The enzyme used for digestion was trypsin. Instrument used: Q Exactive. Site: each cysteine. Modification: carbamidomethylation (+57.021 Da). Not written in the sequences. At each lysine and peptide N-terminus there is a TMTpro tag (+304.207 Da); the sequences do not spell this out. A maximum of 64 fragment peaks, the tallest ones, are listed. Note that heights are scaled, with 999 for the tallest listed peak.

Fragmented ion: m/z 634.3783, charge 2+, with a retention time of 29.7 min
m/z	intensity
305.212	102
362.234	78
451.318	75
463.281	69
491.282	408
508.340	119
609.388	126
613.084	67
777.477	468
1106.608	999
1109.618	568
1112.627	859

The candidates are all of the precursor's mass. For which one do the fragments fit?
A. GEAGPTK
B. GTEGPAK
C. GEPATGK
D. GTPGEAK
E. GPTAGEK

Candidate C. Matched b and y ion counts: 4 for A, 3 for B, 6 for C, 3 for D and 2 for E.

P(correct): 99%
Peak identities: y1 451.318; y2 508.340; y3 609.388; y5 777.477; b1 362.234; b2 491.282; a2 463.281; cleaved tag 305.212